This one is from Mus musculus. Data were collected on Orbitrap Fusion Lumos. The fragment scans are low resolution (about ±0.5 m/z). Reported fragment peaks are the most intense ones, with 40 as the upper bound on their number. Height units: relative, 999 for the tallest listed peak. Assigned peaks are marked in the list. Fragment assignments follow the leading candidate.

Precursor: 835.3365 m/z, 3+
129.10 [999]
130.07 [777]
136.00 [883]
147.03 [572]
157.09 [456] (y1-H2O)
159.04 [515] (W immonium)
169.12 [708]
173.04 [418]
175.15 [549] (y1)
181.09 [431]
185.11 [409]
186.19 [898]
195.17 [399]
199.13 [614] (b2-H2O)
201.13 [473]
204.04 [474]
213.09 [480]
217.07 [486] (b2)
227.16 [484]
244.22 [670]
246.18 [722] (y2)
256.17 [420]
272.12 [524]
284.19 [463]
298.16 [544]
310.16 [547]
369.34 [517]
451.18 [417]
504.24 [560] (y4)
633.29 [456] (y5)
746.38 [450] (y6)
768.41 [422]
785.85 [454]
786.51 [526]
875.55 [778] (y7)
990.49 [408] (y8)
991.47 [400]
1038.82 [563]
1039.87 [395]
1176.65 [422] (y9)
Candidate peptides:
- ESLGSEEES[+79.9663]GKDWDELEEEAR (65%)
- ESLGS[+79.9663]EEESGKDWDELEEEAR (30%)
Observed mass: 2502.988 Da